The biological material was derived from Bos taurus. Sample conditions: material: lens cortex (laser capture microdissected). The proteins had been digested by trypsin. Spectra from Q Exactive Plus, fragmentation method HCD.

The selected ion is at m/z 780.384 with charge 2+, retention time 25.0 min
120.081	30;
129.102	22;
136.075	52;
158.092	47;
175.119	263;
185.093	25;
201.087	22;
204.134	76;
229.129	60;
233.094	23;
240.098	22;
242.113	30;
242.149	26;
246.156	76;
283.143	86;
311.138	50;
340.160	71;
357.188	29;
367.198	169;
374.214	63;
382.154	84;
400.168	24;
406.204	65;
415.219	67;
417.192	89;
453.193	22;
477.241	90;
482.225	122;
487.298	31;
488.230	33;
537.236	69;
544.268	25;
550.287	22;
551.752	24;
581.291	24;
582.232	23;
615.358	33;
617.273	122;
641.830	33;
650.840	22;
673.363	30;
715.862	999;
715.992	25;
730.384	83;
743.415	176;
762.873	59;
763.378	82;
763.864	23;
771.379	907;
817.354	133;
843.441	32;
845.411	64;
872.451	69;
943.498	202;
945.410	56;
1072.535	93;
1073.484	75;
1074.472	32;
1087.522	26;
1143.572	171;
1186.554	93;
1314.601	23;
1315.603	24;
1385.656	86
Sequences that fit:
1. EMRAEAEQQLQAR (prob. 99%)
PTMs: none; Elemental formula: C62H106N22O23S; Calculated mass: 1558.7522 Da; Matched intensity: 71%; Protein match: Phakinin (BFSP2, Q28177); Stretches of unproven order: M2-R3
Fragment ions:
120.081	30 = ?;
129.102	22 = ?;
136.075	52 = ?;
158.092	47 = y1-NH3;
175.119	263 = y1;
185.093	25 = ?;
201.087	22 = internal-AE;
204.134	76 = ?;
229.129	60 = y2-NH3;
233.094	23 = a2;
240.098	22 = ?;
242.113	30 = ?;
242.149	26 = internal-QL;
246.156	76 = y2;
283.143	86 = ?;
311.138	50 = ?;
340.160	71 = ?;
357.188	29 = y3-NH3;
367.198	169 = ?;
374.214	63 = y3;
382.154	84 = ?;
400.168	24 = b3-NH3;
406.204	65 = ?;
415.219	67 = ?;
417.192	89 = b3;
453.193	22 = ?;
477.241	90 = ?;
482.225	122 = ?;
487.298	31 = y4;
488.230	33 = b4;
537.236	69 = b9++;
544.268	25 = ?;
550.287	22 = ?;
551.752	24 = ?;
581.291	24 = ?;
582.232	23 = ?;
615.358	33 = y5;
617.273	122 = b5;
641.830	33 = y11-NH3++;
650.840	22 = ?;
673.363	30 = ?;
715.862	999 = y12++;
715.992	25 = ?;
730.384	83 = ?;
743.415	176 = y6;
762.873	59 = ?;
763.378	82 = ?;
763.864	23 = ?;
771.379	907 = prec-H2O++;
817.354	133 = b7;
843.441	32 = ?;
845.411	64 = ?;
872.451	69 = y7;
943.498	202 = y8;
945.410	56 = b8;
1072.535	93 = y9;
1073.484	75 = b9;
1074.472	32 = ?;
1087.522	26 = ?;
1143.572	171 = y10;
1186.554	93 = b10;
1314.601	23 = b11;
1315.603	24 = b11 iso1;
1385.656	86 = b12